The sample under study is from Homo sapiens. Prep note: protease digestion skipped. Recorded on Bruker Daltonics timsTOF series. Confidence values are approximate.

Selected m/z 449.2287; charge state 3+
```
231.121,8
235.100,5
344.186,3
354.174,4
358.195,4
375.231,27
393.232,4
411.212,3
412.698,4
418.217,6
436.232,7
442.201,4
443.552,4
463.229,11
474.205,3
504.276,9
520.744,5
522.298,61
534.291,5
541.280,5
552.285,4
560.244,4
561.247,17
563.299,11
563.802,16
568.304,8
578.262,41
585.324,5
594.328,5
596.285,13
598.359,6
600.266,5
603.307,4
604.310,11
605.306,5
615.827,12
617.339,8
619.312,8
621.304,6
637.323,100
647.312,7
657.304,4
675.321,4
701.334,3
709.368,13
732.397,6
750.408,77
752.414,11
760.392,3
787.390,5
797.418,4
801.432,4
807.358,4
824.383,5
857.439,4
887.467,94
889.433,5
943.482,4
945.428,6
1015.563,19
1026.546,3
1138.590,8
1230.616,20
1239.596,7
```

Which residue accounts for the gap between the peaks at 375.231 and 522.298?
Spacing 147.067 -> phenylalanine (F), residue mass 147.068.

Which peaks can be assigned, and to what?
m/z 637.323: y5
m/z 887.467: y7
m/z 750.408: y6
m/z 522.298: y4
m/z 578.262: b5-H2O
m/z 375.231: y3
m/z 1015.563: y8
m/z 563.802: y9-NH3++
m/z 709.368: b6
m/z 596.285: b5
m/z 615.827: y10++
m/z 563.299: y9-H2O++
m/z 619.312: y5-H2O
m/z 732.397: y6-H2O
m/z 824.383: b7
m/z 520.744: b9-H2O++
m/z 807.358: b7-NH3
m/z 443.552: prec-NH3+++
m/z 412.698: b7++
m/z 344.186: internal-SQK

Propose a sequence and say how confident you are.
DSQKHIDFSLR (0.99)

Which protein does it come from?
Small ribosomal subunit protein uS4 (RPS9, P46781), residues 152 to 162.

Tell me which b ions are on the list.
b5, b6 and b7.

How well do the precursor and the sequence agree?
A theoretical m/z of 449.2335 puts the error at -10.6 ppm.